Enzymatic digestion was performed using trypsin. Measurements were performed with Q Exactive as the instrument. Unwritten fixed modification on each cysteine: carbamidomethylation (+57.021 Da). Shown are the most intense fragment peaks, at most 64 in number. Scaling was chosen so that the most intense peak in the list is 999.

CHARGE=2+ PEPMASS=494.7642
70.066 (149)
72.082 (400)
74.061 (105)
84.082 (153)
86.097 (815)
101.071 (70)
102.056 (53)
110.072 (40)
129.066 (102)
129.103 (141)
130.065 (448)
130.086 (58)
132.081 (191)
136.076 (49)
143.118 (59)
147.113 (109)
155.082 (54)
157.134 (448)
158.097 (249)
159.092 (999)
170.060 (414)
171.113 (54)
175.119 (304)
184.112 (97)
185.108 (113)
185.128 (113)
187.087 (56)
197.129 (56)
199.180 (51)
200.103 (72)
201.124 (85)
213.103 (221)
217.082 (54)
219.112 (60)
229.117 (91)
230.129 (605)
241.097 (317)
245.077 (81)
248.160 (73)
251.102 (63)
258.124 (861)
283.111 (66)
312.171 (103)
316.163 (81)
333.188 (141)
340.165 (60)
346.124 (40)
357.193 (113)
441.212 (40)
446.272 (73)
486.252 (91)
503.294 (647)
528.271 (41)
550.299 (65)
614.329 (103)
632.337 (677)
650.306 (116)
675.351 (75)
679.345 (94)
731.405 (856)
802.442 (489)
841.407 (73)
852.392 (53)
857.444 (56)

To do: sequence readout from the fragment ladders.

Precursor m/z 494.7642 at 2+ works out to 987.514 Da neutral mass.

Take water plus a proton (19.018) as the start and read the y series from the C-terminus:
y1 175.119: +156.101 = R
y3 333.188: +158.069 = a mass that would fit A + S, or G + T
y4 446.272: +113.084 = L/I
y5 503.294: +57.022 = G
y6 632.337: +129.043 = E
y7 731.405: +99.068 = V
y8 802.442: +71.037 = A
The whole peptide (MH+) lies 186.08 above the last y ion, matching W

For the b series, read from the N-terminus and start from a proton (1.007):
b2 258.124: +257.117 = a mass that would fit A + W, or E + Q
b3 357.193: +99.069 = V

That gives WAVEGL<gap 158.069>R; these steps do not settle the rest. Any L could be I.

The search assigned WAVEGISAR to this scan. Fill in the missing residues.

158.069: SA, 158.069 by calculation
The peptide's calculated mass is 987.514 Da.

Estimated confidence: 99%
Ions assigned: V immonium (72.082) | L/I immonium (86.097) | E immonium (102.056) | int(AV-CO) (143.118) | W immonium (159.092) | int(AV) (171.113) | y(1) (175.119) | int(IS) (201.124) | int(VE) (229.117) | a(2) (230.129) | b(2) (258.124) | y(3)-NH3 (316.163) | y(3) (333.188) | b(3) (357.193) | y(4) (446.272) | prec-NH3 2+ (486.252) | y(5) (503.294) | y(6)-H2O (614.329) | y(6) (632.337) | y(7) (731.405) | y(8) (802.442)